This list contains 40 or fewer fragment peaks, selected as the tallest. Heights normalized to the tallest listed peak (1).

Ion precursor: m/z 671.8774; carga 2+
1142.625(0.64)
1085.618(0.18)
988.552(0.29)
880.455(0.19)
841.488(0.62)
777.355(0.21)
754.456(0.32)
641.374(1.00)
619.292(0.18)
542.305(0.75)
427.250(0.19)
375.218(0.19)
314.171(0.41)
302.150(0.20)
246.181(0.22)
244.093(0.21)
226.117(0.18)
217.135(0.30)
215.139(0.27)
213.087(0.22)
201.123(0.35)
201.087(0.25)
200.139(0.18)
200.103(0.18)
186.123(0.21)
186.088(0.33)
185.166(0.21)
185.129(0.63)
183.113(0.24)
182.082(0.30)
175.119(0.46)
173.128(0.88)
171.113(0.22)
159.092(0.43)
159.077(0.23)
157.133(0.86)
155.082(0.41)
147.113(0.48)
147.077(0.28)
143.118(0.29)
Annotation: {"y(1)": 175.119, "y(5)": 542.305, "y(6)": 641.374, "y(7)": 754.456, "y(8)": 841.488, "y(9)": 988.552, "y(10)": 1085.618, "y(11)": 1142.625, "b(2)": 201.123, "b(2)-H2O": 183.113, "a(2)": 173.128, "GP internal": 155.082, "GPF internal": 302.150}
Candidate sequences:
  TVGPFSIVGPNVR (99%)
Modified residues: none; Theoretical neutral mass: 1341.7405 Da; Mass error: -0.2 ppm; Intensity explained: 45%; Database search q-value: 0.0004; Residues whose order the peaks leave open: T1-V2, G9-V12

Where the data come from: The sample material stems from Cupriavidus metallidurans CH34. Protein digestion was performed with trypsin. These are HCD spectra acquired on Orbitrap Exploris 480.